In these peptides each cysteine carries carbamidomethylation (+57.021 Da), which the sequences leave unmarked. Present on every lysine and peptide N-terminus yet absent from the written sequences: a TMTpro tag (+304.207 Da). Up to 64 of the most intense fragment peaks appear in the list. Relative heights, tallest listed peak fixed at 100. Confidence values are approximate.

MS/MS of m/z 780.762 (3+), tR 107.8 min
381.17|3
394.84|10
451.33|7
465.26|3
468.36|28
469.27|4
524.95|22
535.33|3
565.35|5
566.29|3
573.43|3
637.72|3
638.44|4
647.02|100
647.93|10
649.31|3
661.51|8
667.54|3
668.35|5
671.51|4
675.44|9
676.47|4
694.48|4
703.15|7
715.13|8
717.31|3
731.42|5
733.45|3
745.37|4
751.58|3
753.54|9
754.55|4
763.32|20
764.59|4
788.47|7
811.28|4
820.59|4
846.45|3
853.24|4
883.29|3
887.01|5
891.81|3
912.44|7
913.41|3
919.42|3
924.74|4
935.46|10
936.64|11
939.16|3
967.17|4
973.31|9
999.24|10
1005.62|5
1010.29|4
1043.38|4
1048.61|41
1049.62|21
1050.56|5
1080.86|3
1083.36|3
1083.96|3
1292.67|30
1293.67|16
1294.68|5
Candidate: CPLIFLPPVSGTADVFFR, high, 99%
Chemical formula: C105[13C]7H171N23[15N]2O27S
Matched intensity: 60%
Taxon: Homo sapiens
Precursor neutral mass: 2339.264 Da
Residues whose order the peaks leave open: P2-L3, P7-V9, G11-D14, F16-R18
Ion assignments:
912.44: y8
1292.67: y12
647.02: y12^2+
465.26: b1
675.44: b3
788.47: b4
394.84: b4^2+
935.46: b5
468.36: b5^2+
1048.61: b6
524.95: b6^2+
671.51: b9^2+
887.01: b14^2+
936.64: b15^2+
676.47: b3 iso1
913.41: y8 iso1
1049.62: b6 iso1
1293.67: y12 iso1

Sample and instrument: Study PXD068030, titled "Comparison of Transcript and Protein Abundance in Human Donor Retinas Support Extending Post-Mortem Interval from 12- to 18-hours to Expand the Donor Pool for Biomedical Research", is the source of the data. Organism of origin: Homo sapiens. Sample conditions: material: retina (macular punch inferior to fovea); mixed in multiplex: post-mortem interval 12 h and 18 h, 7 donors; fraction: high pH fraction 35% acetonitrile. The proteins were cleaved with trypsin. The fragmentation method was CID, and the measurements were made on Orbitrap Eclipse. The fragment scans are low resolution (about ±0.5 m/z).